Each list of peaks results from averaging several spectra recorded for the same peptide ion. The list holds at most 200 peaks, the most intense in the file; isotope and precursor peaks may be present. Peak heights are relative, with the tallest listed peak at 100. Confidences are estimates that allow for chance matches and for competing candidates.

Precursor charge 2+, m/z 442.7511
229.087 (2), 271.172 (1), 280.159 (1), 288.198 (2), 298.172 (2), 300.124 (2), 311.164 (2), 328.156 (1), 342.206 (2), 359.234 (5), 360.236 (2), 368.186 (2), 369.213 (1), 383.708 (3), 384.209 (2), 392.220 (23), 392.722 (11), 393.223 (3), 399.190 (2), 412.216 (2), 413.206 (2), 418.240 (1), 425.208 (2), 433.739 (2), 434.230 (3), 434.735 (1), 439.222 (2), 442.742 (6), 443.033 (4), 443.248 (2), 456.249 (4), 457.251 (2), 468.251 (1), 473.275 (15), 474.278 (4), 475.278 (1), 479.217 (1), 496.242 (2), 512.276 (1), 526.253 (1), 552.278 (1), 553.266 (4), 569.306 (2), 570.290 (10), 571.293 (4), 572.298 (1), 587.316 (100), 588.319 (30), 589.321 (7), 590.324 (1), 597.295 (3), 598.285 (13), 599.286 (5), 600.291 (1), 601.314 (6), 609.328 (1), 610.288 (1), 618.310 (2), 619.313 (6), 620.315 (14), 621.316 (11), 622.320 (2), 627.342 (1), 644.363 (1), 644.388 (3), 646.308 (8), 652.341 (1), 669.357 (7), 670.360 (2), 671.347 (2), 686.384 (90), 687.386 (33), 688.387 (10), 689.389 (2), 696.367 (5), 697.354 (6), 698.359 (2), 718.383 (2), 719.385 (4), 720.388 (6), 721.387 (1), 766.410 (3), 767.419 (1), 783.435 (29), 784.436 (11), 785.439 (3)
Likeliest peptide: TPVNNALR (0.99)
Mods: none; Molecular formula: C37H65N13O12; Monoisotopic mass: 883.4876 Da; Residues the ladder does not order: L7-R8
Ion assignments: 229.087 (int NN), 271.172 (y2-NH3+), 280.159 (b3-H2O+), 288.198 (y2+), 298.172 (b3+), 300.124 (int NNA), 311.164 (int PVN), 328.156 (int VNN), 342.206 (y3-NH3+), 359.234 (y3+), 360.236 (y3+ isotope), 383.708 (y7-NH3++), 384.209 (y7-NH3++ isotope), 392.220 (y7++), 392.722 (y7++ isotope), 393.223 (y7++ 2nd isotope), 399.190 (int VNNA), 412.216 (b4+), 413.206 (int NNAL), 425.208 (int PVNN), 433.739 (parent-H2O++), 434.230 (parent-NH3++), 434.735 (parent-NH3++ isotope), 442.742 (parent++), 443.248 (parent++ isotope), 456.249 (y4-NH3+), 457.251 (y4-NH3+ isotope), 473.275 (y4+), 474.278 (y4+ isotope), 475.278 (y4+ 2nd isotope), 496.242 (int PVNNA), 526.253 (b5+), 570.290 (y5-NH3+), 571.293 (y5-NH3+ isotope), 572.298 (y5-NH3+ 2nd isotope), 587.316 (y5+), 588.319 (y5+ isotope), 589.321 (y5+ 2nd isotope), 590.324 (y5+ 3rd isotope), 597.295 (b6+), 609.328 (int PVNNAL), 669.357 (y6-NH3+), 670.360 (y6-NH3+ isotope), 686.384 (y6+), 687.386 (y6+ isotope), 688.387 (y6+ 2nd isotope), 689.389 (y6+ 3rd isotope), 766.410 (y7-NH3+), 767.419 (y7-NH3+ isotope), 783.435 (y7+), 784.436 (y7+ isotope), 785.439 (y7+ 2nd isotope)

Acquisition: Derived from Zea mays. The method of fragmentation was CID.